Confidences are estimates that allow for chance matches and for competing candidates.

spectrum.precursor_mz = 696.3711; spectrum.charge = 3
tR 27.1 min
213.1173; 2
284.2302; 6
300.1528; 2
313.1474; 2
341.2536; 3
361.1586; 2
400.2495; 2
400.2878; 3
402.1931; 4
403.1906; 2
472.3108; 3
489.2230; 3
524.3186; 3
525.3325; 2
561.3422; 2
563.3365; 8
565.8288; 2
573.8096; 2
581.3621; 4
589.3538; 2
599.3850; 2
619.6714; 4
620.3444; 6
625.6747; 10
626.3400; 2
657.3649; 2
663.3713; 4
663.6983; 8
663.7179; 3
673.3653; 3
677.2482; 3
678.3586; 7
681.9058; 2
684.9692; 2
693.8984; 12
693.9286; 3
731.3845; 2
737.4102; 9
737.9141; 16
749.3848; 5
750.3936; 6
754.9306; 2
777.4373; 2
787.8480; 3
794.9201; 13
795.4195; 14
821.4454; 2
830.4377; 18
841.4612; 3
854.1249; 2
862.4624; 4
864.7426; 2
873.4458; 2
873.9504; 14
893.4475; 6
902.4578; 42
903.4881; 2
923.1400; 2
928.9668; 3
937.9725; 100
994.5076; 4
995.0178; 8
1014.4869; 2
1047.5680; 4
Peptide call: VLAGSADSPELGKLADSSRTL, confident, 99%
Mods: none
Formula: C88H151N25O33
Monoisotopic mass: 2086.0906 Da
Precursor error: +0.4 ppm
Intensity explained: 69%
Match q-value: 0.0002
Protein match: Synemin (SYNM, O15061)
Position in protein: 1428-1448
Order taken from the database: P9-L11, G12-K13, S17-L21
Fragment matches:
213.1173; 2 [?]
284.2302; 6 [?]
300.1528; 2 [internal ELG]
313.1474; 2 [?]
341.2536; 3 [?]
361.1586; 2 [?]
400.2495; 2 [?]
400.2878; 3 [?]
402.1931; 4 [?]
403.1906; 2 [?]
472.3108; 3 [?]
489.2230; 3 [?]
524.3186; 3 [?]
525.3325; 2 [?]
561.3422; 2 [?]
563.3365; 8 [y5]
565.8288; 2 [?]
573.8096; 2 [?]
581.3621; 4 [?]
589.3538; 2 [?]
599.3850; 2 [?]
619.6714; 4 [?]
620.3444; 6 [?]
625.6747; 10 [?]
626.3400; 2 [?]
657.3649; 2 [?]
663.3713; 4 [?]
663.6983; 8 [?]
663.7179; 3 [?]
673.3653; 3 [?]
677.2482; 3 [?]
678.3586; 7 [y6]
681.9058; 2 [?]
684.9692; 2 [?]
693.8984; 12 [y13(2+)]
693.9286; 3 [?]
731.3845; 2 [y7-H2O]
737.4102; 9 [y14(2+)]
737.9141; 16 [y14(2+) 13C]
749.3848; 5 [y7]
750.3936; 6 [?]
754.9306; 2 [?]
777.4373; 2 [?]
787.8480; 3 [?]
794.9201; 13 [y15(2+)]
795.4195; 14 [y15(2+) 13C]
821.4454; 2 [y16-H2O(2+)]
830.4377; 18 [y16(2+)]
841.4612; 3 [?]
854.1249; 2 [?]
862.4624; 4 [y8]
864.7426; 2 [?]
873.4458; 2 [?]
873.9504; 14 [y17(2+)]
893.4475; 6 [y18-H2O(2+)]
902.4578; 42 [y18(2+)]
903.4881; 2 [?]
923.1400; 2 [?]
928.9668; 3 [y19-H2O(2+)]
937.9725; 100 [y19(2+)]
994.5076; 4 [y20(2+)]
995.0178; 8 [y20(2+) 13C]
1014.4869; 2 [?]
1047.5680; 4 [y10]

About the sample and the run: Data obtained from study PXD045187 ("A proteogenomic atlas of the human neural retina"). Source species: Homo sapiens. Experimental condition: material: neural retina; clinical group: healthy (no visual impairment). enzyme=chymotrypsin. Measured on timsTOF Pro 2.